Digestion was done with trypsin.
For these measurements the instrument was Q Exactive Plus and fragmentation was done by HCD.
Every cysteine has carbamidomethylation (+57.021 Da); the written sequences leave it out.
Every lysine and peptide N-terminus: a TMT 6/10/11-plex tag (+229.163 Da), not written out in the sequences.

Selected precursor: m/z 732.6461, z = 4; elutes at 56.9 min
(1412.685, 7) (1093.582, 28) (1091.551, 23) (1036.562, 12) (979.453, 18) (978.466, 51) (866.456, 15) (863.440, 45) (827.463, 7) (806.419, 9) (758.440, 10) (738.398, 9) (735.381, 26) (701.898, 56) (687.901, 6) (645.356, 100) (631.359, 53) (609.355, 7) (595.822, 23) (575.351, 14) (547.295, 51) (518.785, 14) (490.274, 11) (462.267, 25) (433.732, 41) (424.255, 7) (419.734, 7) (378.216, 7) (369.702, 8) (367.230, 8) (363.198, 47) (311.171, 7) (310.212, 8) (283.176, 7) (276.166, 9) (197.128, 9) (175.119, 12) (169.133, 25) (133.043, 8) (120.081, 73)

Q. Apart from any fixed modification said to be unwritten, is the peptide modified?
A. No, none.

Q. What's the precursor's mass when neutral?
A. By the relation M = (m/z − 1.00728) × 4, M is 2926.555 Da.

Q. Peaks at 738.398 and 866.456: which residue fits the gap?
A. The observed gap, 128.058, agrees with the residue mass of glutamine (Q), 128.059.

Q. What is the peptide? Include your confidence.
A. HLEEQLGGPVLISSFLDGACLVSTR
Estimated confidence: almost certain

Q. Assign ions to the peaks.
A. 175.119 is y1 | 276.166 is y2 | 363.198 is y3 | 462.267 is y4 | 575.351 is y5 | 735.381 is y6 | 806.419 is y7 | 863.440 is y8 | 978.466 is y9 | 1091.551 is y10 | 1412.685 is y13 | 367.230 is b1 | 609.355 is b3 | 738.398 is b4 | 369.702 is b4²⁺ | 866.456 is b5 | 433.732 is b5²⁺ | 490.274 is b6²⁺ | 1036.562 is b7 | 518.785 is b7²⁺ | 1093.582 is b8 | 547.295 is b8²⁺ | 595.822 is b9²⁺ | 645.356 is b10²⁺ | 701.898 is b11²⁺ | 758.440 is b12²⁺ | 169.133 is internal PV-CO | 197.128 is internal PV | 310.212 is internal PVL | 311.171 is internal GGPV | 120.081 is imm(F) | 133.043 is imm(C(cam))

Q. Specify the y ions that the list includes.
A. y1, y2, y3, y4, y5, y6, y7, y8, y9, y10 and y13.

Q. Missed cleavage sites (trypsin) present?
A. None.